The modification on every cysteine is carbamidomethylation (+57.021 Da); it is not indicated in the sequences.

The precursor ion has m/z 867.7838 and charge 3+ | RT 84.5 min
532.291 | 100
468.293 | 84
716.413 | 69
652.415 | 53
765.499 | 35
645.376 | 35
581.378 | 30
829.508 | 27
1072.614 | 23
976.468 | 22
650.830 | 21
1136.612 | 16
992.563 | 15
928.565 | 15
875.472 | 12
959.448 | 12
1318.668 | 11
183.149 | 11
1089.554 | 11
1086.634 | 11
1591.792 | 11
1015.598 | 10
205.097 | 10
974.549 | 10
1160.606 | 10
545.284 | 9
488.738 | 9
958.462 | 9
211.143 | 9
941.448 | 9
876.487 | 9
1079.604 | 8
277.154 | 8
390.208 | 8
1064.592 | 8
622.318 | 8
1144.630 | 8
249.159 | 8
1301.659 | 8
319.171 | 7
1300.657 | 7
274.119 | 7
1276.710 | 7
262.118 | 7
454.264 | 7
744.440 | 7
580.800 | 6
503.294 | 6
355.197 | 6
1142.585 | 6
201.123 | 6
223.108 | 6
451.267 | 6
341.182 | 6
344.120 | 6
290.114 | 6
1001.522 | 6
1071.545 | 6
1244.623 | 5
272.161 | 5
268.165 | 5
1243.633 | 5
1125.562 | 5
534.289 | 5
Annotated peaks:
532.291	y4
645.376	y5
716.413	y6
829.508	y7
992.563	y8
1079.604	y9
1136.612	y10
1001.522	y18(2+)
1244.623	y23(2+)
272.161	b3
976.468	b9
1089.554	b10
1160.606	b11
1318.668	b13
468.293	y4-CH4SO
581.378	y5-CH4SO
652.415	y6-CH4SO
765.499	y7-CH4SO
928.565	y8-CH4SO
1015.598	y9-CH4SO
1072.614	y10-CH4SO
1276.710	y12-CH4SO
355.197	b4-H2O
454.264	b5-H2O
958.462	b9-H2O
959.448	b9-NH3
1071.545	b10-H2O
1142.585	b11-H2O
1243.633	b12-H2O
1300.657	b13-H2O
1301.659	b13-NH3
1591.792	b16-H2O
183.149	int LP-CO
201.123	int TV
205.097	int GF
211.143	int LP
249.159	int YL-CO
262.118	int NF
277.154	int YL
Proposed sequence: IGTTVQDNFLATGFGSYLALPIM(ox)R (confident, 99%)
Molecular formula: C118H185N29O35S
Calculated monoisotopic mass: 2600.3309 Da
Backbone bonds with an ion: 14 of 23

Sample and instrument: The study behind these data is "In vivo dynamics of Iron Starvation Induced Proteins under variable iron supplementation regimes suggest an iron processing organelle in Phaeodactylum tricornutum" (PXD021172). The sample material stems from Phaeodactylum tricornutum. Sample details: material: cells. Enzymatic digestion was performed using trypsin. The instrument in this experiment was Q Exactive Plus.